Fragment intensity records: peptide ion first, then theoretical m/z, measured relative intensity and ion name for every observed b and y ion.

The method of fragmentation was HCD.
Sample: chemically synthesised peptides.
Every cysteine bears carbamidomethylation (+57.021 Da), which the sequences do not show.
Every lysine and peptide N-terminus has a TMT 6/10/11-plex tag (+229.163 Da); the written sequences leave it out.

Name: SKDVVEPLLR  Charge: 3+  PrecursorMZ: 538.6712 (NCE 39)
{175.119, 63}[y1] {249.674, 1}[y4++] {288.203, 4}[y2]
{317.202, 4}[b1] {337.734, 4}[b2++] {395.247, 100}[b3++]
{444.781, 34}[b4++] {494.316, 36}[b5++] {498.340, 54}[y4]
{558.837, 98}[b6++] {607.363, 38}[b7++] {627.382, 6}[y5]
{649.406, 5}[y9++] {663.905, 28}[b8++] {720.447, 9}[b9++]
{726.451, 7}[y6] {789.487, 1}[b3] {825.519, 18}[y7]
{888.555, 1}[b4] {940.546, 3}[y8] {1116.667, 2}[b6]

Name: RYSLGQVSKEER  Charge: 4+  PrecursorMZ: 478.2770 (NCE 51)
{175.119, 100}[y1] {193.639, 29}[b1++] {275.171, 12}[b2++]
{304.162, 60}[y2] {318.687, 16}[b3++] {375.229, 5}[b4++]
{386.271, 16}[b1] {395.735, 3}[y4++] {403.740, 19}[b5++]
{433.204, 13}[y3] {439.251, 7}[y5++] {467.769, 27}[b6++]
{488.785, 3}[y6++] {517.303, 3}[b7++] {549.335, 3}[b2]
{552.814, 1}[y7++] {560.819, 3}[b8++] {581.325, 3}[y8++]
{636.367, 7}[b3] {681.383, 1}[y10++] {749.451, 5}[b4]
{790.462, 6}[y4] {806.472, 16}[b5] {877.494, 2}[y5]
{934.531, 8}[b6] {976.562, 1}[y6] {1120.631, 3}[b8]

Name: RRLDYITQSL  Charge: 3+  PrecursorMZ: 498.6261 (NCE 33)
{132.102, 55}[y1] {219.134, 51}[y2] {328.232, 1}[b3++]
{385.745, 68}[b4++] {467.277, 22}[b5++] {523.819, 29}[b6++]
{574.343, 45}[b7++] {638.372, 100}[b8++] {681.888, 33}[b9++]
{770.483, 3}[b4]

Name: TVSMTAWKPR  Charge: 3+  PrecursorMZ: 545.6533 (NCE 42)
{175.119, 62}[y1] {272.172, 93}[y2] {315.218, 6}[y3++]
{331.218, 68}[b1] {408.258, 13}[y4++] {430.286, 53}[b2]
{443.777, 15}[y5++] {494.301, 10}[y6++] {517.318, 100}[b3]
{559.821, 9}[y7++] {603.337, 34}[y8++] {629.430, 15}[y3]
{648.359, 45}[b4] {652.871, 27}[y9++] {682.394, 26}[b8++]
{730.920, 14}[b9++] {749.406, 46}[b5] {815.509, 22}[y4]
{820.444, 38}[b6] {886.546, 20}[y5] {987.594, 23}[y6]
{1006.523, 9}[b7] {1118.634, 10}[y7] {1205.666, 26}[y8]
{1304.735, 8}[y9]

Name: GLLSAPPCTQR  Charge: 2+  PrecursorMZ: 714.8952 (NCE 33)
{175.119, 37}[y1] {287.192, 30}[b1] {303.178, 6}[y2]
{379.684, 3}[y6++] {400.276, 55}[b2] {404.225, 5}[y3]
{513.360, 41}[b3] {564.256, 2}[y4] {600.392, 51}[b4]
{661.309, 8}[y5] {671.429, 100}[b5] {758.361, 68}[y6]
{768.482, 5}[b6] {829.398, 18}[y7] {916.431, 34}[y8]
{1025.565, 4}[b8] {1029.515, 22}[y9] {1126.613, 3}[b9]
{1142.599, 6}[y10] {1254.671, 5}[b10]

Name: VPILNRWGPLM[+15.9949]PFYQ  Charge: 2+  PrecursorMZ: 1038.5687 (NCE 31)
{147.076, 3}[y1] {310.140, 11}[y2] {329.239, 100}[b1]
{539.375, 5}[b3] {554.261, 24}[y4] {583.356, 1}[b8++]
{652.460, 4}[b4] {688.424, 3}[b10++] {701.296, 1}[y5]
{761.942, 10}[b11++] {766.502, 2}[b5] {810.468, 2}[b12++]
{874.453, 5}[y14++] {884.003, 9}[b13++] {922.604, 3}[b6]
{965.534, 14}[b14++] {968.455, 3}[y8] {1108.683, 4}[b7]
{1165.704, 6}[b8] {1424.678, 3}[y11] {1522.877, 8}[b11]
{1537.762, 3}[y12] {1747.899, 24}[y14]

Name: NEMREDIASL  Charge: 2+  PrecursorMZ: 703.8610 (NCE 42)
{132.102, 9}[y1] {219.134, 14}[y2] {344.213, 12}[b1]
{445.224, 3}[b5++] {473.256, 28}[b2] {502.737, 100}[b6++]
{559.279, 7}[b7++] {594.798, 7}[b8++] {604.296, 17}[b3]
{638.314, 5}[b9++] {647.325, 28}[y6] {803.426, 1}[y7]
{934.466, 7}[y8] {1004.467, 7}[b6] {1063.509, 1}[y9]
{1117.551, 1}[b7]